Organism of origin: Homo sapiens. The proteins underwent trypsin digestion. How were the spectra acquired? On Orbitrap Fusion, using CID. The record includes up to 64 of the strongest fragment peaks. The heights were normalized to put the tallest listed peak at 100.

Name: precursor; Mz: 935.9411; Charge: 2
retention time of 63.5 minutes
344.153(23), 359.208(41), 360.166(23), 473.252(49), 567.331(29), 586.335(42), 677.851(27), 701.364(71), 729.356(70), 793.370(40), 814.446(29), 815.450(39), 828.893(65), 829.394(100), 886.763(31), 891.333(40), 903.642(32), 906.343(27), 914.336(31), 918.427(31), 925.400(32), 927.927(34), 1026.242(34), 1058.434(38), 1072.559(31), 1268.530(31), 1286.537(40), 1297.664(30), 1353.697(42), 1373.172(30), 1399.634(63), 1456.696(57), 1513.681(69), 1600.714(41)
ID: DVAECGPQQELDLNSPR
Certainty: 0.99
Modifications: none | Molecular formula: C76H123N23O30S | Theoretical neutral mass: 1869.8527 Da | Mass error: +8.0 ppm | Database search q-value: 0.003 | Source protein: Mini-chromosome maintenance complex-binding protein (MCMBP, Q9BTE3) | Organism: Homo sapiens | Precursor neutral mass: 1869.868 Da
Peak labels:
ion	m/z
y3	359.208
y4	473.252
y5	586.335
y6	701.364
y7	814.446
y12	1353.697
y13	1456.696
y14++	793.370
y15++	828.893
b12-NH3	1268.530
y15++ 13C	829.394